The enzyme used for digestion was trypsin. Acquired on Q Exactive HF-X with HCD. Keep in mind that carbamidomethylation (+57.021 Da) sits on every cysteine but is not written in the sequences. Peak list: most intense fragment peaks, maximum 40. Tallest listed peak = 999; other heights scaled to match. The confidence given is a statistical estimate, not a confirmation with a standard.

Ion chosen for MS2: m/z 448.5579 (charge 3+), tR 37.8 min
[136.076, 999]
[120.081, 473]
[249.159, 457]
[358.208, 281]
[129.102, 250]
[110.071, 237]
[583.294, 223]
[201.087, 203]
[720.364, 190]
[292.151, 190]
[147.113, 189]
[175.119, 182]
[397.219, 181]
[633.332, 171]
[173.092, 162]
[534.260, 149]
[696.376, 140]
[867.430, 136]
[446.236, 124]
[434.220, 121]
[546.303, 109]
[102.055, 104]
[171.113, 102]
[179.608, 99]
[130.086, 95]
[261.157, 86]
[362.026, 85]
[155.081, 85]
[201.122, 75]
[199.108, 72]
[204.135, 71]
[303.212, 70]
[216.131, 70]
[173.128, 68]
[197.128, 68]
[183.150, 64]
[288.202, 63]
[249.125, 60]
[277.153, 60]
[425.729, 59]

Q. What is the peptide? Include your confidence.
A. YIAEFSSGADRK [firm]

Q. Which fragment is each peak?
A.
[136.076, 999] Y immonium
[120.081, 473] F immonium
[249.159, 457] a_2
[358.208, 281] ?
[129.102, 250] y_1-H2O
[110.071, 237] ?
[583.294, 223] ?
[201.087, 203] internal AE
[720.364, 190] y_7
[292.151, 190] ?
[147.113, 189] y_1
[175.119, 182] ?
[397.219, 181] ?
[633.332, 171] y_6
[173.092, 162] internal AE-CO
[534.260, 149] y_10++
[696.376, 140] ?
[867.430, 136] y_8
[446.236, 124] ?
[434.220, 121] y_8++
[546.303, 109] y_5
[102.055, 104] E immonium
[171.113, 102] ?
[179.608, 99] ?
[130.086, 95] y_1-NH3
[261.157, 86] ?
[362.026, 85] ?
[155.081, 85] ?
[201.122, 75] ?
[199.108, 72] ?
[204.135, 71] ?
[303.212, 70] y_2
[216.131, 70] ?
[173.128, 68] ?
[197.128, 68] ?
[183.150, 64] ?
[288.202, 63] ?
[249.125, 60] ?
[277.153, 60] b_2
[425.729, 59] ?

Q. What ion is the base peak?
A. The peak at m/z 136.076 is Y immonium: the immonium ion of tyrosine.

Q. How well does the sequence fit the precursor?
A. The computed m/z is 448.5579; the error is therefore +0.1 ppm.

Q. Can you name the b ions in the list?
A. b2.

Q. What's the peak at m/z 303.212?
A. It is y_2 at m/z 303.212: the last 2 residues (RK), charge 1+.